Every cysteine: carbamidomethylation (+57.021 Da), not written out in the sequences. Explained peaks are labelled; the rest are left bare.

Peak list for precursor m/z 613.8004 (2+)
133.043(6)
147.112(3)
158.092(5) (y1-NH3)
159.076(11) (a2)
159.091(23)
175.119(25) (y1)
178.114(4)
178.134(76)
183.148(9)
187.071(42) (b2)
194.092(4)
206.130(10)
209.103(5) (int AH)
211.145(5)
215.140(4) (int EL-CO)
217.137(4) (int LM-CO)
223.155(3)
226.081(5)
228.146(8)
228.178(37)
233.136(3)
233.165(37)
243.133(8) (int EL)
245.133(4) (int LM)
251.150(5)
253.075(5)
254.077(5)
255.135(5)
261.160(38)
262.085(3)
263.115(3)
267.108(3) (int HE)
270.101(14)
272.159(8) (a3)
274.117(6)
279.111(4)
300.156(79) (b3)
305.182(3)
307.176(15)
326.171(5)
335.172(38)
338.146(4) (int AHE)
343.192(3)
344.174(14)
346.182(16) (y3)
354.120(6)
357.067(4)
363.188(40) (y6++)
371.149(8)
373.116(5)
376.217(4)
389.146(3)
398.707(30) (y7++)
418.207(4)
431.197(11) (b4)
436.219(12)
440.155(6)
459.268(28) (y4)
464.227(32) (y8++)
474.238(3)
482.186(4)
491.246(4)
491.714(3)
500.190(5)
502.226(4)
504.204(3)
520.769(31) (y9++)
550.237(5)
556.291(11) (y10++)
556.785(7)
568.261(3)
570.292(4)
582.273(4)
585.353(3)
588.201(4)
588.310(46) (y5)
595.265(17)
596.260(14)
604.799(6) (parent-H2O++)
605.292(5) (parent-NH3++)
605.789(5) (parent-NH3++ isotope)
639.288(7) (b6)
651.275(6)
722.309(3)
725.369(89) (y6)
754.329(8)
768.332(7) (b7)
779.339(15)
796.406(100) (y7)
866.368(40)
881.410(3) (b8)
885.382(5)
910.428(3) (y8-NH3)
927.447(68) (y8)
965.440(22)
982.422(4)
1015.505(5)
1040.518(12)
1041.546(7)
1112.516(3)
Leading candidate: DALMAHELGNR, probability 99%
Mods: none | Formula: C50H83N17O17S | Calculated mass: 1225.5874 Da | Precursor mass error: -0.9 ppm | Share of listed intensity explained: 52% | Bonds covered: 9 of 10 | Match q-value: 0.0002 | Protein match: Delta-aminolevulinic acid dehydratase (ALAD, A0A9L0RDT1) | Location: 228-238 | Neutral mass: 1225.586 Da

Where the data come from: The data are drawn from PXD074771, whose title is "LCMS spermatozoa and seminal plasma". Origin (species): Equus caballus. Paired proteomic comparison of seminal plasma and spermatozoa fractions obtained from the same ejaculates of adult stallions. The aim is to compare abundance-based functional specialization between the two semen compartments. Enzyme used for proteolysis: trypsin. The peptide ions were fragmented by HCD; the mass spectrometer was Q Exactive HF.